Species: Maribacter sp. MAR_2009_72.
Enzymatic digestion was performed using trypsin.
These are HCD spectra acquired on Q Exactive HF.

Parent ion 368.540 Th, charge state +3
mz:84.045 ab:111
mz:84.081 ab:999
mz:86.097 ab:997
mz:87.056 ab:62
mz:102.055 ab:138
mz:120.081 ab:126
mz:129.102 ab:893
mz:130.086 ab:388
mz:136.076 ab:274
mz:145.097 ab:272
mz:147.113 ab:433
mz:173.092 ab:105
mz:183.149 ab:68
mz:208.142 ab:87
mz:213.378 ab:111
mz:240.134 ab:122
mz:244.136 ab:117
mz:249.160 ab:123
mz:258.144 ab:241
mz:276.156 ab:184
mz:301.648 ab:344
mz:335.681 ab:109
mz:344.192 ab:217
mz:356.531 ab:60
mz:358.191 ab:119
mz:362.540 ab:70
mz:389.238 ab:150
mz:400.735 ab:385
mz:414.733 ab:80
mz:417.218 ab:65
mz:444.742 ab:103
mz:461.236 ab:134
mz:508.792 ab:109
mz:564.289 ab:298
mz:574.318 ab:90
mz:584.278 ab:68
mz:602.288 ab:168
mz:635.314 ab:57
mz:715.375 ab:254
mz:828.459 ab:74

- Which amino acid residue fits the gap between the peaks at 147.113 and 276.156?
  The spacing comes out at 129.043. That corresponds to glutamate (E), residue mass 129.043.

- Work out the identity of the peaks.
  84.045 [immonium E-H2O]; 84.081 [immonium K-NH3]; 86.097 [immonium L/I]; 102.055 [immonium E]; 129.102 [y1-H2O]; 130.086 [y1-NH3]; 147.113 [y1]; 244.136 [b4++]; 258.144 [y2-H2O]; 276.156 [y2]; 301.648 [b5++]; 358.191 [b6++]; 362.540 [precursor-H2O+++]; 389.238 [y3]; 414.733 [b7++]; 444.742 [y7++]; 508.792 [y8++]; 584.278 [b5-H2O]; 602.288 [b5]; 715.375 [b6]; 828.459 [b7]

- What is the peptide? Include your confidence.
  SKRDDLIEK - 99%

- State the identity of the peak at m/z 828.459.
  The ion b7 accounts for m/z 828.459: the first 7 residues (SKRDDLI), charge 1+.

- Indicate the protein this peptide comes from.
  DUF2853 domain-containing protein (SAMN05192540_2597, A0A1H4QJM1, Maribacter dokdonensis), residues 2 to 10.

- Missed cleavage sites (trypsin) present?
  Cleavage did not occur after K2 and R3; the total is 2.

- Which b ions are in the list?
  b4, b5, b6 and b7.